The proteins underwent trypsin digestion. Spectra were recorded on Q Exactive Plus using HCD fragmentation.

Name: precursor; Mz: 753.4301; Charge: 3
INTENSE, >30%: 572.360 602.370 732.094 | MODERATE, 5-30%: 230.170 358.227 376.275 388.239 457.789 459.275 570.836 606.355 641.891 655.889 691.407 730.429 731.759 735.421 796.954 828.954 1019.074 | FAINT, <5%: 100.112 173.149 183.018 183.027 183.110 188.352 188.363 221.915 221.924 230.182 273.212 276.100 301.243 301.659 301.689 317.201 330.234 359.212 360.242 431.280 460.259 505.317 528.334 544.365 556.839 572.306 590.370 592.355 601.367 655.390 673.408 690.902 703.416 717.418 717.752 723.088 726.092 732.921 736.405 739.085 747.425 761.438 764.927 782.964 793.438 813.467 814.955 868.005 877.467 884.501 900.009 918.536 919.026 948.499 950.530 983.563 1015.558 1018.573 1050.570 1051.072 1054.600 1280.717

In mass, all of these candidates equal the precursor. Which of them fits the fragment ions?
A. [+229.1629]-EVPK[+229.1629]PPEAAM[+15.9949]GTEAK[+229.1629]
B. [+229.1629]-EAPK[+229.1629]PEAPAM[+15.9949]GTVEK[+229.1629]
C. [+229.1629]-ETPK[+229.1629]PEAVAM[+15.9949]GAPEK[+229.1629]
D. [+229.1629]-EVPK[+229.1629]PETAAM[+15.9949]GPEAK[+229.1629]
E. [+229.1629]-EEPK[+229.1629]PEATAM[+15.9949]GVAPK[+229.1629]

[+229.1629]-ETPK[+229.1629]PEAVAM[+15.9949]GAPEK[+229.1629], candidate C. In terms of matched b and y ions, the counts are 4 for A, 5 for B, 20 for C, 12 for D and 5 for E.

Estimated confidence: firm
What each peak is: y1 = 376.275, y2 = 505.317, y3 = 602.370, y3++ = 301.689, y4 = 673.408, y5 = 730.429, y6 = 877.467, y7 = 948.499, y13++ = 900.009, y14++ = 950.530, b1 = 359.212, b2 = 460.259, b4++ = 457.789, b6++ = 570.836, b7++ = 606.355, b8++ = 655.889, b9++ = 691.407, b10++ = 764.927, b11++ = 793.438, b12++ = 828.954, y6-CH4SO = 813.467, y7-CH4SO = 884.501, y13-CH4SO++ = 868.005, y14-CH4SO++ = 918.536, precursor-CH4SO+++ = 732.094, precursor-H2O+++ = 747.425, internal AM[+15.9949]G = 276.100, intact tag = 230.170